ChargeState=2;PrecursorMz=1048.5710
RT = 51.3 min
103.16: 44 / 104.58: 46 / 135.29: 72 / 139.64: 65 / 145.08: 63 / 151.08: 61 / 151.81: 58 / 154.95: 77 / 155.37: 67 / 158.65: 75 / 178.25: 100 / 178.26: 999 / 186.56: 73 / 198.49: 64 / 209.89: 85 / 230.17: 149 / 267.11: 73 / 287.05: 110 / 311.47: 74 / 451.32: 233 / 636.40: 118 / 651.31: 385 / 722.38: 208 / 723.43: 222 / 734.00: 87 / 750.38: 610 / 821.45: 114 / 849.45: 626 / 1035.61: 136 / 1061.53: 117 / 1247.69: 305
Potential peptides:
1. (+304.21)-GC(+57.02)EVVPDVNVSGQK(+304.21)	0.99
Chemical formula: C77[13C]14H152N20[15N]4O29S
Mass error: +2.2 ppm
Organism: Mus musculus
Observed mass: 2095.127 Da
Explained peaks: 849.45 [b5+]; 750.38 [b4+]; 651.31 [b3+]; 1247.69 [y9+]; 451.32 [y1+]; 723.43 [y4+]; 722.38 [a4+]; 1035.61 [y7+]; 636.40 [y3+]; 1061.53 [b7+]; 821.45 [a5+]

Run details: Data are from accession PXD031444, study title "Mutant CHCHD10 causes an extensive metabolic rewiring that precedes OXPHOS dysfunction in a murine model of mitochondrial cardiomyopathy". The specimen is from Mus musculus. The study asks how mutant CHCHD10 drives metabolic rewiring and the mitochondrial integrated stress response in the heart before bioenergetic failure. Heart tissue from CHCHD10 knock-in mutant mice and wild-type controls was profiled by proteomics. Sample details: material: heart. For digestion, trypsin was used. Instrument: Orbitrap Fusion Lumos; fragmentation: HCD.